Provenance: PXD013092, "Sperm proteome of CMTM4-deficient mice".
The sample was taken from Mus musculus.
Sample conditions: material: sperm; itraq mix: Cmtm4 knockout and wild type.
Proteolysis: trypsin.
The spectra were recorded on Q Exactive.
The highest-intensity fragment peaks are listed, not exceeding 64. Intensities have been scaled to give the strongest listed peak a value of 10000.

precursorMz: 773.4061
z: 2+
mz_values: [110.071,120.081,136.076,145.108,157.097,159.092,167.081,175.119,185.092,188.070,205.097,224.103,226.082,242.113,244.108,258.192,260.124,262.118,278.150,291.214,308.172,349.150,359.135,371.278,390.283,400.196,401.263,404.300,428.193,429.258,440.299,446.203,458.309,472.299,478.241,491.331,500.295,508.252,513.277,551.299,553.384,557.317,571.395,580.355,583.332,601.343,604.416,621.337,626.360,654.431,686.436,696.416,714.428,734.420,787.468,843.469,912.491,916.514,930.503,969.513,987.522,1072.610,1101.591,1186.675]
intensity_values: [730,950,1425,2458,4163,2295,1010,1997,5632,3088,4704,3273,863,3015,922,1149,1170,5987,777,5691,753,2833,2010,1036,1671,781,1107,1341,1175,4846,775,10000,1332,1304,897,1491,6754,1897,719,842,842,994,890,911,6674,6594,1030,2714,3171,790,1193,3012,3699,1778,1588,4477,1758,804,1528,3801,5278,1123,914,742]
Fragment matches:
- 205.097: y1 +W
- 262.118: y2 +G
- 349.150: y3 +S
- 446.203: y4 +P
- 429.258: b3 +[iTRAQ4plex]-VGQ
- 500.295: b4 +A
- 601.343: b5 +T
- 714.428: b6 +I
- 843.469: b7 +E
- 930.503: b8 +S
- 987.522: b9 +G
- 244.108: y2-H2O
- 428.193: y4-H2O
- 583.332: b5-H2O
- 696.416: b6-H2O
- 912.491: b8-H2O
- 969.513: b9-H2O
- 401.263: a3
- 472.299: a4
- 686.436: a6
- 157.097: internal PS-CO
- 167.081: internal PS-H2O
- 185.092: internal PS
- 224.103: internal PSG-H2O
- 242.113: internal PSG
- 159.092: W immonium
- 145.108: intact tag
Candidates:
- [iTRAQ4plex]-VGQATIESGIPSGW (0.99)
Modifications: an iTRAQ 4-plex tag on the N-terminus
Molecular formula: C66[13C]3H108N17[15N]O22
Theoretical neutral mass: 1544.7957 Da
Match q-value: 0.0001
Protein match: Phosphoglycerate kinase 2 (Pgk2, P09041)
Taxon: Mus musculus
Termini: one end was not made by the enzyme
Order taken from the database: V1-Q3